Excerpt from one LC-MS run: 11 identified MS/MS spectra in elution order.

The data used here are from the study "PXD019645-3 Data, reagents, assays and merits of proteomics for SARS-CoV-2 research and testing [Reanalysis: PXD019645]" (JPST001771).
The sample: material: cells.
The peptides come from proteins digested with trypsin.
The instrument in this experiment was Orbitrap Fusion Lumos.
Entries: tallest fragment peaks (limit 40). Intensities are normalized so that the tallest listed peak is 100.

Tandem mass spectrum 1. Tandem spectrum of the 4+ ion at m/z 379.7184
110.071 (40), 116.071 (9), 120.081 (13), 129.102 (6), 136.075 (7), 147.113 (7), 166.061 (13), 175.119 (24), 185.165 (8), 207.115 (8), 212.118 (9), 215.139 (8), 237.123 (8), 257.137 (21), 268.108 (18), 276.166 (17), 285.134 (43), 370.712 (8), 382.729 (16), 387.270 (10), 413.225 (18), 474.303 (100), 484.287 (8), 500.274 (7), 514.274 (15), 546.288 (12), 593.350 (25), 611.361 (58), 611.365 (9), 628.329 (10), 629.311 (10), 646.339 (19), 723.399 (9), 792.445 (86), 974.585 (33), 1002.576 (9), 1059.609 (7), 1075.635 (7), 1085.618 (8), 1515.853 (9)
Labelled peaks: 175.119 y1+ +R; 276.166 y2+ +T; 413.225 y3+ +H; 207.115 y3++; 514.274 y4+ +T; 792.445 b7+; 1002.576 b9+ +PL; 1085.618 b10-H2O+; 974.585 a9+; 1515.853 precursor+; 110.071 imm H
Leading candidate: RPERPVGPLTHTR (confidence 90%)

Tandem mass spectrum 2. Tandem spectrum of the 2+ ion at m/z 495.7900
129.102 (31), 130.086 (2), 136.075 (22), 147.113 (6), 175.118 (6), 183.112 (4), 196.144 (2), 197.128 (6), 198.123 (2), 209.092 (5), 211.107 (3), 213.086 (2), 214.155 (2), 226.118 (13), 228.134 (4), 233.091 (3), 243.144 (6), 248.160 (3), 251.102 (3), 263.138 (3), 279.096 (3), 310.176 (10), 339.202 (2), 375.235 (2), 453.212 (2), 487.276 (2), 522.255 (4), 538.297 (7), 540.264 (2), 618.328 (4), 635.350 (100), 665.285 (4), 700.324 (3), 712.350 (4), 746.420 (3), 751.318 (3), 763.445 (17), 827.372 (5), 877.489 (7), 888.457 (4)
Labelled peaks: 175.118 y1+ +R; 375.235 y3+ +SI; 538.297 y4+ +Y; 635.350 y5+ +P; 763.445 y6+ +K; 877.489 y7+ +N; 228.134 b2+ +LN; 618.328 y5-NH3+; 746.420 y6-NH3+; 211.107 b2-NH3+; 339.202 b3-NH3+; 487.276 precursor-NH3++; 233.091 YS-H2O internal; 243.144 NK internal; 251.102 YS internal; 136.075 imm Y
Leading candidate: LNKPYSIR (confidence 99%)

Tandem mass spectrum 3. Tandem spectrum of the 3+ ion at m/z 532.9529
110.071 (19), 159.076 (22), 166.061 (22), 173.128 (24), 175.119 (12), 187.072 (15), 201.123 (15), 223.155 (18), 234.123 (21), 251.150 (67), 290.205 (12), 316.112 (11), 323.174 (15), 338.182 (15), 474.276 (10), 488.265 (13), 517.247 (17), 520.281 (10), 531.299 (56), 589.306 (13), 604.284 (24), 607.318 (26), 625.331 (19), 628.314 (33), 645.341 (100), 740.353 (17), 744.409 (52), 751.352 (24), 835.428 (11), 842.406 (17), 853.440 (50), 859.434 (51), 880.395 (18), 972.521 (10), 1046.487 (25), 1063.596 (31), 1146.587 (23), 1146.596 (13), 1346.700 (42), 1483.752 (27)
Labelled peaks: 474.276 y4+; 531.299 y5+ +G; 645.341 y6+ +N; 323.174 y6++; 744.409 y7+ +V; 859.434 y8+ +D; 972.521 y9+ +I; 1146.587 y11+ +SS; 1346.700 y13+ +SI; 1483.752 y14+ +H; 251.150 b2+ +LH; 338.182 b3+ +S; 625.331 b6+ +ISS; 853.440 b8+ +ID; 628.314 y6-NH3+; 842.406 y8-NH3+; 607.318 b6-H2O+; 835.428 b8-H2O+; 223.155 a2+; 173.128 SI-CO internal; 201.123 SI internal; 110.071 imm H
Leading candidate: LHSISSIDVNGGNRK (confidence 99%)

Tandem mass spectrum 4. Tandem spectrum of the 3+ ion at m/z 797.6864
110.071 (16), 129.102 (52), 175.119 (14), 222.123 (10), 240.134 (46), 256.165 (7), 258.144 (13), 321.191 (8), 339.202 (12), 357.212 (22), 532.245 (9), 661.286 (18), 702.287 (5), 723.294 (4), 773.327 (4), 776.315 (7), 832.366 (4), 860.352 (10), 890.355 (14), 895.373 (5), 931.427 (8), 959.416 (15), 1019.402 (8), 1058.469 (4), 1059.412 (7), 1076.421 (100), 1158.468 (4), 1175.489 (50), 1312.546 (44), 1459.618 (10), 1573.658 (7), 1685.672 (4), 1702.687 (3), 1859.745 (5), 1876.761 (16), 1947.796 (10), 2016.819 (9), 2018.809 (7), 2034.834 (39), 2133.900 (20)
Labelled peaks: 175.119 y1+ +R; 532.245 y4+ +NQD; 661.286 y5+ +E; 776.315 y6+ +D; 890.355 y7+ +N; 1019.402 y8+ +E; 1076.421 y9+ +G; 1175.489 y10+ +V; 1312.546 y11+ +H; 1459.618 y12+ +F; 1573.658 y13+ +N; 1702.687 y14+ +E; 895.373 y15++ +S; 1876.761 y16+ +S; 1947.796 y17+ +A; 2034.834 y18+ +S; 2133.900 y19+ +V; 258.144 b2+ +EK; 357.212 b3+ +V; 1158.468 y10-NH3+; 1685.672 y14-NH3+; 1859.745 y16-NH3+; 2016.819 y18-H2O+; 240.134 b2-H2O+; 339.202 b3-H2O+; 110.071 imm H
Leading candidate: EKVSASSENFHVGENDENQDR (confidence 99%)

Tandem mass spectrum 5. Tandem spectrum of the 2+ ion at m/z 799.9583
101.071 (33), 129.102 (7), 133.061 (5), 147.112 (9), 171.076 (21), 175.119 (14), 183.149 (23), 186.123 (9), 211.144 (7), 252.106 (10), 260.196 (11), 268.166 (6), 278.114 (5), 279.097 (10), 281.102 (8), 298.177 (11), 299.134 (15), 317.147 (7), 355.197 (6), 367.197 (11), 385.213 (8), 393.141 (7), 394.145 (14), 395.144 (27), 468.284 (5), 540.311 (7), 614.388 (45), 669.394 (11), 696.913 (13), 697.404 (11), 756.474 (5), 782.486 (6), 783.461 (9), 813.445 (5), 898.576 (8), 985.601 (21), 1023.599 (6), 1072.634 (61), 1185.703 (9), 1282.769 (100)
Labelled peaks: 147.112 y1+ +K; 260.196 y2+ +I; 614.388 y6+; 898.576 y9+ +VGK; 985.601 y10+ +S; 1072.634 y11+ +S; 1282.769 y13+ +PI; 317.147 b3+ +STQ; 129.102 y1-H2O+; 696.913 y14-H2O++; 697.404 y14-NH3++; 171.076 b2-H2O+; 299.134 b3-H2O+; 183.149 PI-CO internal; 186.123 GK internal; 211.144 PI internal; 298.177 PIS internal; 355.197 PASV internal; 101.071 imm Q
Leading candidate: STQPISSVGKPASVIK (confidence 99%)

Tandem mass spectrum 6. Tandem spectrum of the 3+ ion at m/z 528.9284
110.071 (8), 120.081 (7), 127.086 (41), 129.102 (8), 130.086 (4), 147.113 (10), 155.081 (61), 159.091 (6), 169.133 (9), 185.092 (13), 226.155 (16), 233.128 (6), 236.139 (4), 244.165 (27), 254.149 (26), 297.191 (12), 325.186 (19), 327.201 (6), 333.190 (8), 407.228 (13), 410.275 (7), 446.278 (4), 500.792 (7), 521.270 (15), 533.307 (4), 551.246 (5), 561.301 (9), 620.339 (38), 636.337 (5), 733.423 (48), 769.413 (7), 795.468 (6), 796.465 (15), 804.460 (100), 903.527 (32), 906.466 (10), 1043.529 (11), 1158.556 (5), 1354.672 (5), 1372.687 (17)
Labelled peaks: 147.113 y1+ +K; 333.190 y2+ +W; 446.278 y3+ +L; 769.413 y5+ +WH; 906.466 y6+ +H; 1043.529 y7+ +H; 1158.556 y8+ +D; 1372.687 y10+ +TL; 129.102 y1-H2O+; 130.086 y1-NH3+; 1354.672 y10-H2O+; 185.092 a2+; 110.071 imm H; 159.091 imm W
Leading candidate: DPTLDHHWHLWK (confidence 99%)

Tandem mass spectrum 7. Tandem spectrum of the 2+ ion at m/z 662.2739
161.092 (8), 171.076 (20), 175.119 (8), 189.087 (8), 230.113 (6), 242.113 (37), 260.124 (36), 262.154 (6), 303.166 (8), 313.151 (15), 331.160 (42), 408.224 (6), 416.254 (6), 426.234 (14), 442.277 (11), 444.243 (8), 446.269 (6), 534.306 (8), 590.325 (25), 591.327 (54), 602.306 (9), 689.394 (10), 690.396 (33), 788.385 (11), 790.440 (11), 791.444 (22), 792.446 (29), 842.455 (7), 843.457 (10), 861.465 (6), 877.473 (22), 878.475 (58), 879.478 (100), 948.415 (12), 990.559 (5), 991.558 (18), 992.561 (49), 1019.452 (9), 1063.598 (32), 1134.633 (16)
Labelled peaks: 175.119 y1+ +R; 442.277 y4+ +PLG; 602.306 y5+ +C(cam); 788.385 y6+ +W; 948.415 y7+ +C(cam); 1019.452 y8+ +A
Leading candidate: GSC(cam)AC(cam)WC(cam)PLGR (confidence 90%)

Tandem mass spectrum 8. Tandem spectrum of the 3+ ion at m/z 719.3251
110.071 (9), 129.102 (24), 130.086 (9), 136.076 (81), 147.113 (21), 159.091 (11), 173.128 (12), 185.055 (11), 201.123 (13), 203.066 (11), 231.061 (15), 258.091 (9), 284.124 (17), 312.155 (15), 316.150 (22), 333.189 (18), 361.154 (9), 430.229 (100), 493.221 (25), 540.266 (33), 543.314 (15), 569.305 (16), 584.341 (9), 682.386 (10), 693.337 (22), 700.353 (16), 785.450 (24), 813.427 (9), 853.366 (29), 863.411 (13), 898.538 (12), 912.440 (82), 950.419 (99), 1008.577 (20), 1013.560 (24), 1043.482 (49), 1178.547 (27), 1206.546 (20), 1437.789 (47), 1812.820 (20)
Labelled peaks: 147.113 y1+ +K; 333.189 y2+ +W; 493.221 y3+ +C(cam); 693.337 y5+ +SL; 853.366 y6+ +C(cam); 950.419 y7+ +P; 1812.820 y14+; 231.061 b2+ +DD; 912.440 b8+; 1043.482 b9+ +M; 1206.546 b10+ +Y; 129.102 y1-H2O+; 130.086 y1-NH3+; 203.066 a2+; 316.150 a3+; 1178.547 a10+; 173.128 IS-CO internal; 201.123 IS internal; 258.091 PC(cam) internal; 361.154 C(cam)SL internal; 136.076 imm Y; 159.091 imm W
Leading candidate: DDISLRPDMYPC(cam)SLC(cam)WK (confidence 99%)

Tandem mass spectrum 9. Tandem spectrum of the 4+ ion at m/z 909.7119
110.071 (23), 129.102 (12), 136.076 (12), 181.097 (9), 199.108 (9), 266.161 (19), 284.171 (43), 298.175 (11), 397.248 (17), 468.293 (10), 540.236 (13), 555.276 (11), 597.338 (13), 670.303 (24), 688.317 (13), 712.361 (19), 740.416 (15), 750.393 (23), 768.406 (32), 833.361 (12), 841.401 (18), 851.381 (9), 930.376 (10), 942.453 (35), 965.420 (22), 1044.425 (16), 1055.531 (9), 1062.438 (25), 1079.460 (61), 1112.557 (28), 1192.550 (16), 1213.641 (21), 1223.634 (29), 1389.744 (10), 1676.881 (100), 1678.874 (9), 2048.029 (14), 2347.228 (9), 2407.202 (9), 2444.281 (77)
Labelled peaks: 284.171 y2+ +HK; 468.293 y4+ +AI; 597.338 y5+ +E; 712.361 y6+ +D; 841.401 y7+ +E; 942.453 y8+ +T; 1055.531 y9+ +L; 1112.557 y10+ +G; 1676.881 y16+; 2048.029 y19+ +FSH; 2347.228 y22+ +TVV; 2444.281 y23+ +P; 688.317 b6+; 851.381 b7+ +Y; 965.420 b8+ +N; 1079.460 b9+ +N; 540.236 b9++; 1192.550 b10+ +I; 129.102 y1-H2O+; 266.161 y2-H2O+; 1213.641 y23-H2O++; 555.276 b5-H2O+; 670.303 b6-H2O+; 833.361 b7-H2O+; 1062.438 b9-NH3+; 2407.202 b22-H2O+; 181.097 PT-H2O internal; 199.108 PT internal; 298.175 PTV internal; 110.071 imm H; 136.076 imm Y
Leading candidate: EDSKLDYNNIPTVVFSHPPIGTVGLTEDEAIHK (confidence 99%)

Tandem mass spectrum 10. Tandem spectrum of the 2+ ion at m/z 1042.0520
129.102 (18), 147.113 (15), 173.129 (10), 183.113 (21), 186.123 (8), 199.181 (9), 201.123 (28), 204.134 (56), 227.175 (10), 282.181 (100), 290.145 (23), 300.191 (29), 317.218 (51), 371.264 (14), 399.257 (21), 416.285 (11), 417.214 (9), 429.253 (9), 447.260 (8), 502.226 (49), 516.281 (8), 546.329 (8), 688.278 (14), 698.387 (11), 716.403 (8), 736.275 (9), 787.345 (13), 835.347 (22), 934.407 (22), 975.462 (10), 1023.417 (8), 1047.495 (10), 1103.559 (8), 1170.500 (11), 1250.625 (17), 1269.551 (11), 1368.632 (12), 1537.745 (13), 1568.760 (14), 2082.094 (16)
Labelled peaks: 147.113 y1+ +K; 204.134 y2+ +G; 317.218 y3+ +I; 416.285 y4+ +V; 975.462 y9+; 1103.559 y10+ +K; 1250.625 y11+ +F; 201.123 b2+ +VT; 300.191 b3+ +V; 399.257 b4+ +V; 546.329 b5+ +F; 1568.760 b14+; 129.102 y1-H2O+; 186.123 y2-H2O+; 183.113 b2-H2O+; 282.181 b3-H2O+; 716.403 b7-H2O+; 173.129 a2+; 371.264 a4+; 447.260 TVVF internal
Leading candidate: VTVVFSTVFKDDDDVVIGK (confidence 99%)

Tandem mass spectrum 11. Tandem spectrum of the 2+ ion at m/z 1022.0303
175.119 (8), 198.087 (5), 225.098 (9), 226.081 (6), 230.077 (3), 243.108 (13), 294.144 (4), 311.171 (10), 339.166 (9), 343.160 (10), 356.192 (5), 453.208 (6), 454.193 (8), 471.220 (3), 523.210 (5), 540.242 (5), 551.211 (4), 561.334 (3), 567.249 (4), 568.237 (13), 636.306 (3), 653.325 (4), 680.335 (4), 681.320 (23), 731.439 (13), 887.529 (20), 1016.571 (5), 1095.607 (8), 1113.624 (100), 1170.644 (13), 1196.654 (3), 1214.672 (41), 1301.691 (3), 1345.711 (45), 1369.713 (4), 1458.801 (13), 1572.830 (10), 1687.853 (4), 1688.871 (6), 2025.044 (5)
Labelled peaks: 175.119 y1+ +R; 561.334 y5+; 731.439 y7+ +GL; 887.529 y9+ +GV; 1016.571 y10+ +E; 1113.624 y11+ +P; 1214.672 y12+ +T; 1345.711 y13+ +M; 1458.801 y14+ +L; 1572.830 y15+ +N; 1687.853 y16+ +D; 243.108 b2+ +QN; 356.192 b3+ +I; 471.220 b4+ +D; 1095.607 y11-H2O+; 1196.654 y12-H2O+; 225.098 b2-H2O+; 226.081 b2-NH3+; 339.166 b3-NH3+; 453.208 b4-H2O+; 454.193 b4-NH3+; 567.249 b5-H2O+; 568.237 b5-NH3+; 680.335 b6-H2O+; 681.320 b6-NH3+; 230.077 DN internal; 343.160 NID internal
Leading candidate: QNIDNLMTPEGVGLTTALR (confidence 99%)